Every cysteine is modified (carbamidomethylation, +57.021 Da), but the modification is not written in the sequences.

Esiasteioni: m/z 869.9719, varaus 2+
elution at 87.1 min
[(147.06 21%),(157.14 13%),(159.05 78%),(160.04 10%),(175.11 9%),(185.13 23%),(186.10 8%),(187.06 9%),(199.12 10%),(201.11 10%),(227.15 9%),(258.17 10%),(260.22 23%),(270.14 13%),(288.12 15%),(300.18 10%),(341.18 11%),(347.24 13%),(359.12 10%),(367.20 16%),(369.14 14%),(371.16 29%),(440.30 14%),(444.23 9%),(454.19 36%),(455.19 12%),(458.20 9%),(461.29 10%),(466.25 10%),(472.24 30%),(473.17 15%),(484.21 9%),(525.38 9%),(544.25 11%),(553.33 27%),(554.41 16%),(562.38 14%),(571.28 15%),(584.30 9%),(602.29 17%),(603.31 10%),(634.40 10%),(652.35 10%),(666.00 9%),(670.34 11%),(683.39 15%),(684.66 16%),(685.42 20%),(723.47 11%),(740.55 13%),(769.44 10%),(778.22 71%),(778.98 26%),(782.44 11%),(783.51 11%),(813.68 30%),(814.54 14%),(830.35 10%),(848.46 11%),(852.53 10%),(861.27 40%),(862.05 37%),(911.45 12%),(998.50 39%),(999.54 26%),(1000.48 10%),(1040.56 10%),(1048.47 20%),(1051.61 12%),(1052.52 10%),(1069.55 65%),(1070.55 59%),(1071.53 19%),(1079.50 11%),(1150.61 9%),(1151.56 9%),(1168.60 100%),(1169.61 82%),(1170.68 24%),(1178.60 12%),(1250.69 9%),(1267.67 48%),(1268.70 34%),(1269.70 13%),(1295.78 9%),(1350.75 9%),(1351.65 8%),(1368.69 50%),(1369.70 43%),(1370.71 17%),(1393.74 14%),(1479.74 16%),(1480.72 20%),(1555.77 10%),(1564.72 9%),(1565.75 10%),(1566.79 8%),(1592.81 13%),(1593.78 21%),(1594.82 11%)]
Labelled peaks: no ion series assigned
Top candidate: unidentified
Observed mass: 1737.929 Da

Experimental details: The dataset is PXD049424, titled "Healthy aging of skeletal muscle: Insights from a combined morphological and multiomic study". The material is from Homo sapiens. Label-free proteomic profiling of healthy human skeletal muscle biopsies from two groups, to describe molecular differences in muscle under physiological conditions. The proteomes of the two groups were compared as part of a combined morphological, transcriptomic and proteomic study. Sample details: material: skeletal muscle biopsy; clinical group: healthy (no neuromuscular disorder); extract: whole tissue protein lysate, tryptic digest. Digestion: trypsin. These are HCD spectra acquired on Orbitrap Fusion Lumos. Fragment masses are of low resolution, good to about 0.5 m/z.